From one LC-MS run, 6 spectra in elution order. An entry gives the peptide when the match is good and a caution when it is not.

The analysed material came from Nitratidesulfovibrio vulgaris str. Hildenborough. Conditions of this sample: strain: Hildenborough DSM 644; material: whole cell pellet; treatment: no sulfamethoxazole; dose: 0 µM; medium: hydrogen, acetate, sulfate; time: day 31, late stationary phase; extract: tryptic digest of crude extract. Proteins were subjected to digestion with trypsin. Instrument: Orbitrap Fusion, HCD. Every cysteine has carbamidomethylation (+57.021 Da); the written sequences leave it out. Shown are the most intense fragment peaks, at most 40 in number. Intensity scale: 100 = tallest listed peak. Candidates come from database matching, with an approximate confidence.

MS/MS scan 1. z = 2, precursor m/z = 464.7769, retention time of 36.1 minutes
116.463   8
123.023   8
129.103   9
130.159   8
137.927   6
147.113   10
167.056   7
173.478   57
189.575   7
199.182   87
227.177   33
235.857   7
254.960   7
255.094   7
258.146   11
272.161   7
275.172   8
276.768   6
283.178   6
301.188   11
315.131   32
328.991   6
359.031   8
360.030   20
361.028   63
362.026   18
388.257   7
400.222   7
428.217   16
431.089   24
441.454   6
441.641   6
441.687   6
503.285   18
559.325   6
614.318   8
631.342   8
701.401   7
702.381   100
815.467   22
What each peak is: {"147.113": "y1+", "275.172": "y2+", "388.257": "y3+", "503.285": "y4+", "631.342": "y5+", "702.381": "y6+", "815.467": "y7+", "227.177": "b2+", "129.103": "y1-H2O+", "258.146": "y2-NH3+", "614.318": "y5-NH3+", "199.182": "a2+", "315.131": "internal AQD", "428.217": "internal LAQD"}
Leading candidate: LLAQDLQK (0.99)
Bond coverage: 7 of 7

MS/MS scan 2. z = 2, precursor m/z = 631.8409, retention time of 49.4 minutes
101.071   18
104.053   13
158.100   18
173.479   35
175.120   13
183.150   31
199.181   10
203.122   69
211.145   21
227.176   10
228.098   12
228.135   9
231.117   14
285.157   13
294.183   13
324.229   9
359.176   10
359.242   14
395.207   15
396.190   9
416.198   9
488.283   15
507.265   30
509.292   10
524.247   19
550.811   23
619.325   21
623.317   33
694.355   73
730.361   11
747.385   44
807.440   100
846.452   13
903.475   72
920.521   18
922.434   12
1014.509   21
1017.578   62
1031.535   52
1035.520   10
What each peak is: {"175.120": "y1+", "395.207": "y3+", "524.247": "y4+", "623.317": "y5+", "694.355": "y6+", "807.440": "y7+", "920.521": "y8+", "1017.578": "y9+", "509.292": "y9++", "550.811": "y10-H2O++", "228.098": "b3-H2O+", "183.150": "internal PI-CO", "199.181": "internal II-CO", "211.145": "internal PI", "227.176": "internal II", "324.229": "internal PII"}
Leading candidate: GSTPIIAVEYGR (0.99)
Bond coverage: 8 of 11
Likely also present: MVQGVQMELAR/2 at m/z 631.32, with b2+ 231.117, b3+ 359.176, y3+ 359.242, b4+ 416.198, y4+ 488.283, y5+ 619.325, y6+ 747.385, y7+ 846.452, y8+ 903.475, y9+ 1031.535

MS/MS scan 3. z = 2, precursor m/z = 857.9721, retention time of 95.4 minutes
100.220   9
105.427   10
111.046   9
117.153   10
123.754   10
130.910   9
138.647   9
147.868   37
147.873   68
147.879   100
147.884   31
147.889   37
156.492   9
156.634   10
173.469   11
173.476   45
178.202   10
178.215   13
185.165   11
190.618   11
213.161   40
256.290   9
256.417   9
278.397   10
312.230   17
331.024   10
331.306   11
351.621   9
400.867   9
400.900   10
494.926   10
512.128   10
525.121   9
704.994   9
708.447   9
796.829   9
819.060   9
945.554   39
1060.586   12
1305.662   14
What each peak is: {"945.554": "y8+", "1060.586": "y9+", "213.161": "b2+", "312.230": "b3+", "185.165": "a2+"}
Leading candidate: VLVVEDDPVNLFTVR (0.90)
Bond coverage: 4 of 14

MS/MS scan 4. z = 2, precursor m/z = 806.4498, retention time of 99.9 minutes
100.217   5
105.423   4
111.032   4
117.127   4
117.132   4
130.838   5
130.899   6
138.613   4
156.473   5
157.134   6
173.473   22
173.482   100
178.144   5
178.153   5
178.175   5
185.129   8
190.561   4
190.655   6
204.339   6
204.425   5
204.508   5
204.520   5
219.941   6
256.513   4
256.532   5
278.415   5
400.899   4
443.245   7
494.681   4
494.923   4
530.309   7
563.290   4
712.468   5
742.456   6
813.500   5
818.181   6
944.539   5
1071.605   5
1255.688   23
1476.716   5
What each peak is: {"530.309": "y5+", "742.456": "y7+", "813.500": "y8+", "944.539": "y9+", "1255.688": "y12+", "185.129": "b2+", "157.134": "a2+"}
Leading candidate: AIATPDVMALVGQIGR (0.90)
Bond coverage: 6 of 15

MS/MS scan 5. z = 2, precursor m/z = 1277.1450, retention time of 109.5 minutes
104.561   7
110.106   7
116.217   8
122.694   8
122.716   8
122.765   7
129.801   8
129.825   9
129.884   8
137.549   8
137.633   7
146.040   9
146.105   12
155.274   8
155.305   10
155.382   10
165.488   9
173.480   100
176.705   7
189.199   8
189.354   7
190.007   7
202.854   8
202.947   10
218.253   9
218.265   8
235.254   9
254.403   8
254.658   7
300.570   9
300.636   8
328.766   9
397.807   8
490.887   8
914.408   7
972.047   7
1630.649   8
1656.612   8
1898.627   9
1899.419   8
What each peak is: {"914.408": "b9+"}
Leading candidate: TPTGDEEIAVGAVVLATGWQPQDAK (0.60)

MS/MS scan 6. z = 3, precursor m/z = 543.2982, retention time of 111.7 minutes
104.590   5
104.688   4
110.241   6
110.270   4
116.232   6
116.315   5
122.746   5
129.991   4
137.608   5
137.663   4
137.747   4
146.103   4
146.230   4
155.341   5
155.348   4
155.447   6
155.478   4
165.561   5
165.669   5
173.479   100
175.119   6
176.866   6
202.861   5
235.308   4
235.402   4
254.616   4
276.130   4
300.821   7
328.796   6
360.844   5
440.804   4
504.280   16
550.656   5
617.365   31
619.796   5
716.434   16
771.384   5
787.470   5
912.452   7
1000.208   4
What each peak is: {"175.119": "y1+", "504.280": "y4+", "617.365": "y5+", "716.434": "y6+", "787.470": "y7+", "912.452": "b11+"}
Leading candidate: AGNKGAEAAAAVLETVR (0.90)
Bond coverage: 5 of 16